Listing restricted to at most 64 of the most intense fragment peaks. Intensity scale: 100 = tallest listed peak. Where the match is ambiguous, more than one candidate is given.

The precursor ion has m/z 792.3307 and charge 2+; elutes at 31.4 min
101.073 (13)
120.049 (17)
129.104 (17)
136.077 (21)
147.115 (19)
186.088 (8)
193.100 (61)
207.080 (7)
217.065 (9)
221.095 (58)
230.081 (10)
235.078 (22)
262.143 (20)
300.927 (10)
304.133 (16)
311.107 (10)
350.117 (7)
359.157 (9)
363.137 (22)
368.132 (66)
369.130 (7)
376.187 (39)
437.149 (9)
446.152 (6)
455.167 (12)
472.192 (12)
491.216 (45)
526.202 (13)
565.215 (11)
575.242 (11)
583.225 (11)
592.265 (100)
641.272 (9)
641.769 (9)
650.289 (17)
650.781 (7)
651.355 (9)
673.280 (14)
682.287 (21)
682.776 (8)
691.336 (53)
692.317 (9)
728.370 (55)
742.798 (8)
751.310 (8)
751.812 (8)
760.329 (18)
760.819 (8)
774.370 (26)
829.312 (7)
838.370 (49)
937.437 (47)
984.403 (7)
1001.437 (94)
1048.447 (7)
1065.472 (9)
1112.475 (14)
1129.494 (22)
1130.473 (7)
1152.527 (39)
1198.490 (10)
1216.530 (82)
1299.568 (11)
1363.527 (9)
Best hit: GYM[Oxidation]SQYM[Oxidation]VTDNDK
Probability: 99%
Runners-up: -
Mods: oxidation on M3 and oxidation on M7
Formula: C65H98N16O26S2
Theoretical neutral mass: 1582.6280 Da
Backbone bonds with an ion: 11 of 12
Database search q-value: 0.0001
Order not fixed by the main ion series: G1-Y2
Annotation: {"101.07": "immonium Q", "129.10": "y1-H2O+", "136.08": "immonium Y", "147.12": "y1+", "193.10": "a2+", "207.08": "internal-M[Oxidation]S-CO", "217.07": "internal-M[Oxidation]S-H2O", "221.10": "b2+", "230.08": "internal-DN", "235.08": "internal-M[Oxidation]S", "262.14": "y2+", "304.13": "b3-CH4SO+", "311.11": "internal-YM[Oxidation]", "350.12": "b3-H2O+", "359.16": "y3-NH3+", "363.14": "internal-M[Oxidation]SQ", "368.13": "b3+", "376.19": "y3+", "455.17": "b4+", "491.22": "y4+", "526.20": "internal-YM[Oxidation]SQ", "565.22": "b5-H2O+", "575.24": "y5-NH3+", "583.23": "b5+", "592.27": "y5+", "650.29": "y11-CH4SO++", "673.28": "y11-H2O++", "682.29": "y11++", "691.34": "y6+", "760.33": "prec-CH4SO++", "774.37": "y7-CH4SO+", "838.37": "y7+", "937.44": "y8-CH4SO+", "984.40": "y8-NH3+", "1001.44": "y8+", "1112.48": "y9-NH3+", "1129.49": "y9+", "1152.53": "y10-CH4SO+", "1216.53": "y10+", "1299.57": "y11-CH4SO+"}

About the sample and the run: The sample: material: bacterial cells; medium: meat simulation medium; time: exponential growth phase. Cleavage enzyme: trypsin. For these measurements the instrument was Q Exactive HF-X and fragmentation was done by HCD.